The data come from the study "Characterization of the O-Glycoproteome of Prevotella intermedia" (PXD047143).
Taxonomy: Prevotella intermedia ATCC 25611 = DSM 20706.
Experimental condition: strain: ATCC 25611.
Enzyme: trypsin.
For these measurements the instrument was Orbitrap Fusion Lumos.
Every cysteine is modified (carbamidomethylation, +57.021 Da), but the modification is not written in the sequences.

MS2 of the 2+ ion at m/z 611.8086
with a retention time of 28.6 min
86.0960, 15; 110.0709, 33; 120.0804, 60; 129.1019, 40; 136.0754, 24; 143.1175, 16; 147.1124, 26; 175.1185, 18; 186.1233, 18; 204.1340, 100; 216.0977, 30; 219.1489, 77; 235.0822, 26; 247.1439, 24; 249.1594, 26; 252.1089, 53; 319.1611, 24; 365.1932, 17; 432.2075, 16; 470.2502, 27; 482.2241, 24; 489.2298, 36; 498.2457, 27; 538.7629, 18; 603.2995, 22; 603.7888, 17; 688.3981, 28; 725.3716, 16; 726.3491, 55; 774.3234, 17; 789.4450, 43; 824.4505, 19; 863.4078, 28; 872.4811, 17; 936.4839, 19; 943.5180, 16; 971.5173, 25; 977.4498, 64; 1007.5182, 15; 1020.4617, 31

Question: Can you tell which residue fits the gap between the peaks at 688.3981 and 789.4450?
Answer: Between the peaks lies a gap of 101.0469, matching threonine (T), for which the residue mass is 101.0477.

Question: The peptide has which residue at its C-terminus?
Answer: R, arginine.

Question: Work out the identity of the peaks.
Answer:
m/z 175.1185: y1
m/z 688.3981: y6
m/z 789.4450: y7
m/z 936.4839: y8
m/z 1007.5182: y9
m/z 216.0977: b2
m/z 872.4811: y8-CH4SO
m/z 943.5180: y9-CH4SO
m/z 603.2995: p-NH3++
m/z 86.0960: imm(L/I)

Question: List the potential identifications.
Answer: NTAM[+15.9949]TGEITLR
Match confidence: 0.99
Likely interfering peptide: FVNHLMYDGK, 2+, precursor 612.30. Ions: y1 147.1124, y2 204.1340, b2 247.1439, y3 319.1611, y4 482.2241, b4 498.2457, y6 726.3491, y7 863.4078, y8 977.4498, b8 1020.4617